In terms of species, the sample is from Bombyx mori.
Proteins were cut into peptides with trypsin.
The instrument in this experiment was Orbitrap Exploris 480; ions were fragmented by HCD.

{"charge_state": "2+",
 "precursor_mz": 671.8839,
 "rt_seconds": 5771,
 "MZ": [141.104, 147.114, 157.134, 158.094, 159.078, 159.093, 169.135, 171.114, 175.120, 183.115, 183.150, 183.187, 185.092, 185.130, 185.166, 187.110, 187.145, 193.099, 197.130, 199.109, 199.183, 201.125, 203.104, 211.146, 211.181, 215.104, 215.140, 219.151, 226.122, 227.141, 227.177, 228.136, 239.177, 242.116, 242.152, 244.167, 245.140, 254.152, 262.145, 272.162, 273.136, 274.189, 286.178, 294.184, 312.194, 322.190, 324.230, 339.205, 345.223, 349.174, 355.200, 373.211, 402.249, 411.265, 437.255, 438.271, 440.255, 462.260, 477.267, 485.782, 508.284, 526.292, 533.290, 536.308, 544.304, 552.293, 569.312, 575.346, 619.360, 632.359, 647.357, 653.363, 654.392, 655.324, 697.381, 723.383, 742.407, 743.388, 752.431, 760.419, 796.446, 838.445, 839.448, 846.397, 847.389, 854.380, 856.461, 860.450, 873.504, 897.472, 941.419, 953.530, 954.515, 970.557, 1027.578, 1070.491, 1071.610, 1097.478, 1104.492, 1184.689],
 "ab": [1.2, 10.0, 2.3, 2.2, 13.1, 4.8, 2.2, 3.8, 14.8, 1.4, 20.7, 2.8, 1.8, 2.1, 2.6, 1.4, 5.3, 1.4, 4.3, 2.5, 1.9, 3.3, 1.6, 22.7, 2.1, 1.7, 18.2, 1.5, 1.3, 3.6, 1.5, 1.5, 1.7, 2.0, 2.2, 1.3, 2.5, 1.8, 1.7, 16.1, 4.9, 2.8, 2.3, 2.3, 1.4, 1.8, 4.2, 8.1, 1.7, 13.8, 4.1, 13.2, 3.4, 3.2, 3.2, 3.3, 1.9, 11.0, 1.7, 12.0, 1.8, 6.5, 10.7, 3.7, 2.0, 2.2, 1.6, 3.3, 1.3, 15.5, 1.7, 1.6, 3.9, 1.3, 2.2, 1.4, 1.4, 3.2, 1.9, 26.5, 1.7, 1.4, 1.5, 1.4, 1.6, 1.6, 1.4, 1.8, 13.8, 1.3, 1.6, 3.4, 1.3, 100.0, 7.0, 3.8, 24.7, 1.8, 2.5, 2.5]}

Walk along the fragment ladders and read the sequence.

The uncharged mass of the precursor at m/z 671.8839 (2+) is 1341.753 Da.

y ladder (C-terminus first), start = water + proton (19.018):
y1 175.120: +156.102 = R
y2 274.189: +99.069 = V
y3 402.249: +128.060 = Q
y4 533.290: +131.041 = M
y5 632.359: +99.069 = V
y6 760.419: +128.060 = Q
y7 873.504: +113.085 = L/I
y8 970.557: +97.053 = P
y9 1071.610: +101.053 = T
y10 1184.689: +113.079 = L/I
Last y ion to MH+: 158.07 = a gap, perhaps A + S, or G + T

Beginning at a proton (1.007), read the b ions from the N-terminus:
b2 159.078: +158.071 = a gap, perhaps A + S, or G + T
b3 272.162: +113.084 = L/I
b4 373.211: +101.049 = T

These singly charged ions give only part of the sequence: [158.071 Da]LTPLQVMQVR. L = Leu or Ile.

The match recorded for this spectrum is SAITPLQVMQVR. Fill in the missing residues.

Gap 158.071 -> SA (158.069)
The whole peptide comes to 1341.744 Da, against 1341.753 measured.

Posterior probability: 99%
Peak assignments: internal-AI-CO 157.13; y1-NH3 158.09; b2 159.08; internal-TP-CO 171.11; y1 175.12; internal-PL-CO 183.15; internal-AI 185.13; internal-IT-CO 187.15; internal-IT-H2O 197.13; internal-TP 199.11; internal-PL 211.15; internal-IT 215.14; internal-QV 228.14; internal-LQ 242.15; a3 244.17; b3-H2O 254.15; b3 272.16; y2 274.19; internal-AIT 286.18; internal-ITP-H2O 294.18; internal-ITP 312.19; internal-PLQ 339.21; b4-H2O 355.20; b4 373.21; y3 402.25; y7(2+) 437.26; internal-PLQV 438.27; internal-TPLQ 440.26; y8-NH3(2+) 477.27; y8(2+) 485.78; y4 533.29; y9(2+) 536.31; internal-PLQVM 569.31; y11-H2O(2+) 619.36; y5 632.36; y6-NH3 743.39; y6 760.42; y7 873.50; y8-NH3 953.53; y8 970.56; y9 1071.61; y10 1184.69